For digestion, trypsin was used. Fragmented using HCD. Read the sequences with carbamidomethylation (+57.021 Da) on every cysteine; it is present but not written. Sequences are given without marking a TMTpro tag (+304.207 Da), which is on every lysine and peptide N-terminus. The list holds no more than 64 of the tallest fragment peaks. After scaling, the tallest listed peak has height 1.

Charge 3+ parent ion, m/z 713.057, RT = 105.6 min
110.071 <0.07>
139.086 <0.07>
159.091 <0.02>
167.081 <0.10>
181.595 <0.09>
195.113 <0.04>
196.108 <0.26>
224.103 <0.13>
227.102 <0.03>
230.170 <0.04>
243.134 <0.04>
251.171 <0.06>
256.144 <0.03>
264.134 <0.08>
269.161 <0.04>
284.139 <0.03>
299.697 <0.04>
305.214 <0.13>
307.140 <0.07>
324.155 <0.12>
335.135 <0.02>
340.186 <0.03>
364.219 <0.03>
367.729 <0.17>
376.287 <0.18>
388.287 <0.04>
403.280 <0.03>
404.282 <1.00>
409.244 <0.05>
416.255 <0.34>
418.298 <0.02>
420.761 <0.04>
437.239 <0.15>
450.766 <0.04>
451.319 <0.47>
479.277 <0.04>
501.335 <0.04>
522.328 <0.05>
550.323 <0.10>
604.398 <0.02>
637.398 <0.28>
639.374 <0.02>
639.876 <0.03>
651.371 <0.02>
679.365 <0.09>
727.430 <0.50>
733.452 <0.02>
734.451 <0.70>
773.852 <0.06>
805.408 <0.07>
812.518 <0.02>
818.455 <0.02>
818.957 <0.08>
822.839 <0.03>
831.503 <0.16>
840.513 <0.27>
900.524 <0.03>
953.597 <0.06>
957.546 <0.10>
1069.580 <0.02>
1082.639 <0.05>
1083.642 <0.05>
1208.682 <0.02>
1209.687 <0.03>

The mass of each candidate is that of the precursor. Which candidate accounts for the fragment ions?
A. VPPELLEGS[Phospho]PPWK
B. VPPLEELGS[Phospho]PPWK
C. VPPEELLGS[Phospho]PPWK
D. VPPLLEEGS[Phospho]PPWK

It is A, VPPELLEGS[Phospho]PPWK.

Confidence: 99%
Fragment matches: b1 (404.282), y3 (734.451), b4 (727.430), y1 (451.319), y4++ (416.255), y2 (637.398), b5 (840.513), a1 (376.287), y3++ (367.729), y4 (831.503), int. PPEL (437.239), intact tag (305.214), int. PPE (324.155), y6-H3PO4 (957.546), int. PPELL (550.323), int. PPELLE (679.365), b6 (953.597), b7 M+1 (1083.642), b7 (1082.639), int. EL (243.134), y5-H3PO4++ (450.766), y6-H3PO4++ (479.277), b2 (501.335), int. PP (195.113), int. PEL (340.186), y5-H3PO4 (900.524), int. PE (227.102), int. PW (284.139), int. PW-CO (256.144), b9-H3PO4 M+1 (1209.687), b9-H3PO4 (1208.682), a5 (812.518), imm W (159.091), y12-H3PO4++ (818.455)